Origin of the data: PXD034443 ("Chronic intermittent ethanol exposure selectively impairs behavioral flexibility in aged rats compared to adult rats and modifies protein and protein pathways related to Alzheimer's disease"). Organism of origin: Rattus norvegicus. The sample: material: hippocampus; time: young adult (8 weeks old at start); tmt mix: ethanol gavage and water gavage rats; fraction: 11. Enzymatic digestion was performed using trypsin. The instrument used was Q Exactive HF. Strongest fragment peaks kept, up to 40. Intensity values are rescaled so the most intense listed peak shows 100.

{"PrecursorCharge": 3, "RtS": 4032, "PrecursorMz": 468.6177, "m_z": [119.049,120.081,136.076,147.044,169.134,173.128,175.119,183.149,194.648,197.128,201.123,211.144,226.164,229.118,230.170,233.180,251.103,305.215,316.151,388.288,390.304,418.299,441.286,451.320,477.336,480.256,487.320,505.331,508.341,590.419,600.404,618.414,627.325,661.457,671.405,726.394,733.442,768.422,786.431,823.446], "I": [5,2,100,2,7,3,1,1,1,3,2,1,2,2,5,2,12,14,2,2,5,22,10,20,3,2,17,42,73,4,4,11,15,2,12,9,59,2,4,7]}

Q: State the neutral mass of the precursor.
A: Applying (m/z − 1.00728) × 3 yields 1402.831 Da.

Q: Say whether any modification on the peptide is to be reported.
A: Yes, as follows: a TMTpro tag on the N-terminus and a TMTpro tag on K7.

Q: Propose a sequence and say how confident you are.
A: [+304.2071]-LSLDYGK[+304.2071]
How sure: 0.99

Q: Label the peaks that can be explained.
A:
mz,ion
451.320,y1+
226.164,y1++
508.341,y2+
671.405,y3+
786.431,y4+
418.299,b1+
505.331,b2+
618.414,b3+
733.442,b4+
768.422,y4-H2O+
487.320,b2-H2O+
600.404,b3-H2O+
390.304,a1+
477.336,a2+
590.419,a3+
173.128,internal SL-CO
201.123,internal SL
229.118,internal LD
316.151,internal SLD
136.076,imm(Y)
305.215,tag ion

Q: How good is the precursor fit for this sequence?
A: Error -0.3 ppm vs. calculated m/z 468.6178.

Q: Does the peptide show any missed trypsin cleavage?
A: No missed cleavages.

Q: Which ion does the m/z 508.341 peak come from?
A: At m/z 508.341 the ion is y2+, which denotes the last 2 residues (GK), charge 1+.

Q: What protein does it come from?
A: Tubulin alpha-8 chain (Tuba8, Q6AY56), residues 157 to 163; it is shared, with other genes numbering 1.